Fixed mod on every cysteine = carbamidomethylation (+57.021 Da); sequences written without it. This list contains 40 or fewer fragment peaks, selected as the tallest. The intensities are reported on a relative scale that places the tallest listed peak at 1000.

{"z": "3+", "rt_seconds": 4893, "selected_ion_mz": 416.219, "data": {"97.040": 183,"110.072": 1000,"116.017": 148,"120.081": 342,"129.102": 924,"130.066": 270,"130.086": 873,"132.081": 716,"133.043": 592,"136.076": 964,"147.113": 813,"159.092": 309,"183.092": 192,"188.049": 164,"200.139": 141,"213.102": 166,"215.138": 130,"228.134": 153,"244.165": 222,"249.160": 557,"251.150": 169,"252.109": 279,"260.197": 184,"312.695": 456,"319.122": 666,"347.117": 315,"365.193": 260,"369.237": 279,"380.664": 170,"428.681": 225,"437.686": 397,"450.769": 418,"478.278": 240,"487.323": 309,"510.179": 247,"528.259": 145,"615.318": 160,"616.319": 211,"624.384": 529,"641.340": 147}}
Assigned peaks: 147.113 -> y_1 +K, 260.197 -> y_2 +L, 487.323 -> y_4 +NL, 244.165 -> y_4 2+, 624.384 -> y_5 +H, 312.695 -> y_5 2+, 369.237 -> y_6 2+ +I, 450.769 -> y_7 2+ +Y, 347.117 -> b_2 +CW, 510.179 -> b_3 +Y, 380.664 -> b_5 2+ +IH, 437.686 -> b_6 2+ +N, 129.102 -> y_1-H2O, 130.086 -> y_1-NH3, 428.681 -> b_6-H2O 2+, 133.043 -> a_1, 319.122 -> a_2, 200.139 -> NL-CO internal, 228.134 -> NL internal, 251.150 -> IH internal, 252.109 -> HN internal, 365.193 -> IHN internal, 478.278 -> IHNL internal, 528.259 -> YIHN internal, 110.072 -> imm. H, 136.076 -> imm. Y, 159.092 -> imm. W
Best candidate: CWYIHNLLK
ID confidence: very strong, 99%
Modified residues: only the fixed ones
Molecular formula: C59H87N15O13S
Calculated mass: 1245.6328 Da
Share of listed intensity explained: 77%
Protein: Ubiquitin-fold modifier-conjugating enzyme 1 (v1g214407, A7SM54)
Species: Nematostella vectensis
Measured neutral mass: 1245.635 Da
Residues the ladder does not order: C1-W2

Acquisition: Organism(s): Nematostella vectensis. Proteolytic enzyme: trypsin. Spectra were recorded on Q Exactive using HCD fragmentation.